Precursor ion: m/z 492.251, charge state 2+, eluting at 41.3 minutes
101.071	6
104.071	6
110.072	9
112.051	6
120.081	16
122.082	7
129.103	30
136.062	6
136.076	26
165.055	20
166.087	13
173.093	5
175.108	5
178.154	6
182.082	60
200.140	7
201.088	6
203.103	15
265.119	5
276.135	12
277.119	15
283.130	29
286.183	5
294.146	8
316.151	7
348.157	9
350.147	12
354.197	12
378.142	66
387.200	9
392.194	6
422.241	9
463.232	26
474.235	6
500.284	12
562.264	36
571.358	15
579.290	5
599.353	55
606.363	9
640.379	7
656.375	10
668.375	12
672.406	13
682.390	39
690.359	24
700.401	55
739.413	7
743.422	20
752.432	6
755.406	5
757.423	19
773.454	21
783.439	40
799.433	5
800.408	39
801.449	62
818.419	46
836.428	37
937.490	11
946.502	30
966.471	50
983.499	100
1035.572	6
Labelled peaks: 166.087 (y(1)), 294.146 (y(2)), 422.241 (y(3)), 606.363 (y(5)), 743.422 (y(6)), 378.142 (b(3)), 562.264 (b(5)), 690.359 (b(6)), 818.419 (b(7)), 276.135 (y(2)-H2O), 277.119 (y(2)-NH3), 800.408 (b(7)-H2O), 350.147 (a(3)), 983.499 (precursor), 101.071 (Q immonium), 110.072 (H immonium), 120.081 (F immonium)
Leading candidate: (pyro)-QEHIAKQF
Estimated confidence: confident
Competing matches: n/a
Mods: cyclisation to pyroglutamate on the N-terminus
Molecular formula: C45H66N12O13
Monoisotopic mass: 982.4872 Da
Cleavages seen: 5 of 7
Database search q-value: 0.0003
Taxon: Homo sapiens
Measured neutral mass: 982.487 Da
Looks chimeric with: TERIVTTY/2 at m/z 491.76, with 182.082 (y(1)), 283.130 (y(2)), 387.200 (b(3)), 500.284 (b(4)), 599.353 (b(5)), 700.401 (b(6)), 752.432 (y(6)), 801.449 (b(7))

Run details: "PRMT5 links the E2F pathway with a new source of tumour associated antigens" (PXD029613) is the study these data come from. The biological source of the sample is Homo sapiens. Sample details: strain: HCT116; material: colon cancer cells. Was there a digestion step? No, the peptides were measured without protease treatment. The instrument was Orbitrap Fusion Lumos.